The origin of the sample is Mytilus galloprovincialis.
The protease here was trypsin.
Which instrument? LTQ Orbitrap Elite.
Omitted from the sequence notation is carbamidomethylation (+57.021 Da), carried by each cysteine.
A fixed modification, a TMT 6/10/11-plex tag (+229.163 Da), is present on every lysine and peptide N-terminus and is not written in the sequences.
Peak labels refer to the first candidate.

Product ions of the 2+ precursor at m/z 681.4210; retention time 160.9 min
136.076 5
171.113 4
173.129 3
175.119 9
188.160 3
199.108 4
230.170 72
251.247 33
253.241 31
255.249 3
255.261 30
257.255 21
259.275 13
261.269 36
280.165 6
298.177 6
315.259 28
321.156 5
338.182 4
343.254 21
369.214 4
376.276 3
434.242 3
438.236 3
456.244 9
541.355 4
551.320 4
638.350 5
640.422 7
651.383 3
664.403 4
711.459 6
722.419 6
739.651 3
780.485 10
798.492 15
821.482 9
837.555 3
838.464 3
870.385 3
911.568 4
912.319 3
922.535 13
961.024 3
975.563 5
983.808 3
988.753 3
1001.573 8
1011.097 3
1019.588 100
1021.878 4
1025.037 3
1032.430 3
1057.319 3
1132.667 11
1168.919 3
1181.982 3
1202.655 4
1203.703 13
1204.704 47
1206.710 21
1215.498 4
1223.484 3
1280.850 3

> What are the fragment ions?
136.076 (immonium Y), 175.119 (y1), 230.170 (intact tag), 280.165 (int. PTV-H2O), 298.177 (int. PTV), 315.259 (a1), 321.156 (y2-NH3), 338.182 (y2), 343.254 (b1), 369.214 (int. PTVA), 434.242 (y3-NH3), 456.244 (int. PTVAS), 541.355 (b3), 640.422 (b4), 651.383 (y5), 711.459 (b5), 722.419 (y6), 780.485 (b6-H2O), 798.492 (b6), 821.482 (y7), 911.568 (b7), 922.535 (y8), 1001.573 (y9-H2O), 1019.588 (y9)

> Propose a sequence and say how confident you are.
* LPTVASIIYR	confident, 99%

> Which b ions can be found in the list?
b1, b3, b4, b5, b6 and b7.

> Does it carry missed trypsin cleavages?
None present.

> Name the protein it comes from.
Citrate synthase (MGAL_10B048303, A0A8B6C153), residues 213 to 222.

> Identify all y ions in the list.
y1, y2, y5, y6, y7, y8 and y9.